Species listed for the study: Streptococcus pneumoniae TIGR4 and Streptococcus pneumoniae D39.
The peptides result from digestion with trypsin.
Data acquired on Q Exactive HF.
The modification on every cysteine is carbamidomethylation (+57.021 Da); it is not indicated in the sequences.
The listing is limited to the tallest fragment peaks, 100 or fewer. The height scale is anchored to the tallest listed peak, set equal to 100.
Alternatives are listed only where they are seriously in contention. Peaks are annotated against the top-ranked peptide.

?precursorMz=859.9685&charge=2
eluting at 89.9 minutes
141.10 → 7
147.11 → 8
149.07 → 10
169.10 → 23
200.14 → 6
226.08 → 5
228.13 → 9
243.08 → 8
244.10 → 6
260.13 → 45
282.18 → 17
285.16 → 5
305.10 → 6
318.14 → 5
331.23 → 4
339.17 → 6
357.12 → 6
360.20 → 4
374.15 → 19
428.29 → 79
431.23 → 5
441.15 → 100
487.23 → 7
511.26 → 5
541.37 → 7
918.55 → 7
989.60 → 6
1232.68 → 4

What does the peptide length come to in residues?
It contains 15 residues.

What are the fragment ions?
147.11: y1, 331.23: y3, 428.29: y4, 541.37: y5, 918.55: y8, 989.60: y9, 374.15: b3, 487.23: b4, 243.08: b2-NH3, 357.12: b3-NH3, 282.18: int(IPA), 285.16: int(NLG)

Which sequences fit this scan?
MQNLGWAYTLIPAIK, probability 99%

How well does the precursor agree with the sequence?
-0.1 ppm, based on a calculated m/z of 859.9686.

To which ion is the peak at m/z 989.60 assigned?
Ion: y9. m/z: 989.60. Corresponds to the last 9 residues (AYTLIPAIK), charge 1+.

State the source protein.
PTS system, mannose/fructose/sorbose family protein, IID component (SPD_0262, A0A0H2ZQN6, Streptococcus pneumoniae), residues 31 to 45.